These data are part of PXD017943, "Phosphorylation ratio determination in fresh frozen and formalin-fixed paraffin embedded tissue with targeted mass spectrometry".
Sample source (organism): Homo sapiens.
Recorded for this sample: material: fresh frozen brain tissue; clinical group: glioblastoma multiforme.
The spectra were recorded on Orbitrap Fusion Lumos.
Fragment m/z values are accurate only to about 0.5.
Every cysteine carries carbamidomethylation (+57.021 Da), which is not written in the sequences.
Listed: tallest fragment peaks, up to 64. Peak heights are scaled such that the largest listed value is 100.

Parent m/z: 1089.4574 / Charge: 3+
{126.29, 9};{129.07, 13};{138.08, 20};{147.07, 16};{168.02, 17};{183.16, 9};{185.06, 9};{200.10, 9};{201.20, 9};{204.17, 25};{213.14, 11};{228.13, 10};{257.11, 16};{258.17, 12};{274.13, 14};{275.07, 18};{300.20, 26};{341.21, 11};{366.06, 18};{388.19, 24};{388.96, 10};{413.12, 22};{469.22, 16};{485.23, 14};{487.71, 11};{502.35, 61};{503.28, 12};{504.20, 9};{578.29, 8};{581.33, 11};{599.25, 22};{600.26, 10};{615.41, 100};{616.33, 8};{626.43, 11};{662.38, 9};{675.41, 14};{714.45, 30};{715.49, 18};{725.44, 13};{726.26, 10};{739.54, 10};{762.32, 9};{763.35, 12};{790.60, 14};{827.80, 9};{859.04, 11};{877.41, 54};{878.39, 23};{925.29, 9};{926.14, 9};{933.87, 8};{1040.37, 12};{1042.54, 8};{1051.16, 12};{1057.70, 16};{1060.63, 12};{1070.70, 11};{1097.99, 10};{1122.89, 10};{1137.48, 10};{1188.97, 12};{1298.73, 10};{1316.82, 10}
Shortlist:
* SPDLGEYDPLTQADS(+79.97)DES(+79.97)EDDLVLNLQK (75%)
* SPDLGEYDPLT(+79.97)QADSDES(+79.97)EDDLVLNLQK (15%)
* SPDLGEYDPLT(+79.97)QADS(+79.97)DESEDDLVLNLQK (10%)
Positional isomers that this scan does not fully resolve.
Protein: Protein FAM234B (FAM234B, A2RU67); Species: Homo sapiens
Peak labels, taking the likeliest candidate:
147.07	y1
275.07	y2
138.08	y2++
388.19	y3
502.35	y4
615.41	y5
714.45	y6
1057.70	y9
185.06	b2
300.20	b3
413.12	b4
599.25	b6
762.32	b7
877.41	b8
129.07	y1-H2O
257.11	y2-H2O
485.23	y4-NH3
1097.99	y19-H3PO4++
581.33	b6-H2O
503.28	y4 isotope
600.26	b6 isotope
616.33	y5 isotope
715.49	y6 isotope
878.39	b8 isotope